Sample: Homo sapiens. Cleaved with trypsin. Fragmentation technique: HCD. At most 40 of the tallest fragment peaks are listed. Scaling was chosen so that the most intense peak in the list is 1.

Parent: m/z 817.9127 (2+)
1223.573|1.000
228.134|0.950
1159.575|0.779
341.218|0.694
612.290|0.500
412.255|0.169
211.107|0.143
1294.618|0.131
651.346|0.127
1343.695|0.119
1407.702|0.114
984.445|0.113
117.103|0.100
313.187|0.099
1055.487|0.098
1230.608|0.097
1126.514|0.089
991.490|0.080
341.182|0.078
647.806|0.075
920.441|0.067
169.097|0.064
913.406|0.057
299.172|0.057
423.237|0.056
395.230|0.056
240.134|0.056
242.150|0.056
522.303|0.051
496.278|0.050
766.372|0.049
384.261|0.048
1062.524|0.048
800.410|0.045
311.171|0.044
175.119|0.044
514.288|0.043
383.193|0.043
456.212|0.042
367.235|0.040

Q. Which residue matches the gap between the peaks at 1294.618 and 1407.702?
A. The step is 113.084; leucine or isoleucine (L/I) has residue mass 113.084 and matches it.

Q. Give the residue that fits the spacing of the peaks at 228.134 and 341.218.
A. Measured gap 113.084 versus residue mass 113.084: a match to leucine or isoleucine (L/I).

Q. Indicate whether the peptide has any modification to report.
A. Yes. To report: oxidation on M9.

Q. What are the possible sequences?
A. VQLAPAAAM(+15.99)DEVTFR
Match probability: 0.99
Close rivals: none

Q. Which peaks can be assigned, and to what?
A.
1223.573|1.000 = y11
228.134|0.950 = b2
1159.575|0.779 = y11-CH4SO
341.218|0.694 = b3
612.290|0.500 = y11²⁺
412.255|0.169 = b4
211.107|0.143 = b2-NH3
1294.618|0.131 = y12
651.346|0.127 = y5
1343.695|0.119 = y13-CH4SO
1407.702|0.114 = y13
984.445|0.113 = y8
117.103|0.100 = ?
313.187|0.099 = int. QLA
1055.487|0.098 = y9
1230.608|0.097 = y12-CH4SO
1126.514|0.089 = y10
991.490|0.080 = y9-CH4SO
341.182|0.078 = ?
647.806|0.075 = y12²⁺
920.441|0.067 = y8-CH4SO
169.097|0.064 = int. AP
913.406|0.057 = y7
299.172|0.057 = ?
423.237|0.056 = y3
395.230|0.056 = b4-NH3
240.134|0.056 = int. APA
242.150|0.056 = int. QL
522.303|0.051 = y4
496.278|0.050 = ?
766.372|0.049 = y6
384.261|0.048 = a4
1062.524|0.048 = y10-CH4SO
800.410|0.045 = ?
311.171|0.044 = int. APAA
175.119|0.044 = y1
514.288|0.043 = ?
383.193|0.043 = ?
456.212|0.042 = ?
367.235|0.040 = ?

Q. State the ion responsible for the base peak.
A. What appears at m/z 1223.573 is y11, namely the last 11 residues (PAAAMDEVTFR), charge 1+.

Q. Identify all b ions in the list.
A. b2, b3 and b4.

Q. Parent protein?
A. Methyltransferase-like protein 22 (METTL22, Q9BUU2), residues 2 to 16.